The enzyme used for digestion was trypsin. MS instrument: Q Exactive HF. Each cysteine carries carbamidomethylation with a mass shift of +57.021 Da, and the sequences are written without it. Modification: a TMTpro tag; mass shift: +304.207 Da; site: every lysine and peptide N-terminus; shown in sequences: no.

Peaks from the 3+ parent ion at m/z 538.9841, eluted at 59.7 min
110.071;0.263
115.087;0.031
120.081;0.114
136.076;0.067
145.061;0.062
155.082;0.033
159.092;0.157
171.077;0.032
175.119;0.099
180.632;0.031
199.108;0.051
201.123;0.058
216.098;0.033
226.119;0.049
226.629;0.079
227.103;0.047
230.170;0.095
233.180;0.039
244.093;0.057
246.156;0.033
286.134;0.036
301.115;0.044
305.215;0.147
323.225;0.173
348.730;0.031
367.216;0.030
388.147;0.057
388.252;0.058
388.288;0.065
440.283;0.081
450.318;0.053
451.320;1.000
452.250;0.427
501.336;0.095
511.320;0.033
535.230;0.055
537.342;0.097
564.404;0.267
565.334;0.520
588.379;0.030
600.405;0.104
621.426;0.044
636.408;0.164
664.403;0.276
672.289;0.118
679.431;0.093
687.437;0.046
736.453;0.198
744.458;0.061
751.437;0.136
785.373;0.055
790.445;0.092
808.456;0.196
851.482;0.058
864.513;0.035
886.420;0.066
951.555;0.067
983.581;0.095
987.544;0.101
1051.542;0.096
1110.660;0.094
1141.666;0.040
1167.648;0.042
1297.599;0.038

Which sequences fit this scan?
{"M[+15.9949]LVSGAGDIK": "almost certain"}

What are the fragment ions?
451.320 [y1], 564.404 [y2], 679.431 [y3], 736.453 [y4], 864.513 [y6], 452.250 [b1], 565.334 [b2], 664.403 [b3], 751.437 [b4], 808.456 [b5], 1051.542 [b8], 501.336 [b2-64], 600.405 [b3-64], 687.437 [b4-64], 744.458 [b5-64], 790.445 [b5-18], 987.544 [b8-64], 537.342 [a2], 636.408 [a3], 145.061 [int(SG)], 216.098 [int(SGA)], 244.093 [int(AGD)], 301.115 [int(GAGD)], 305.215 [whole tag]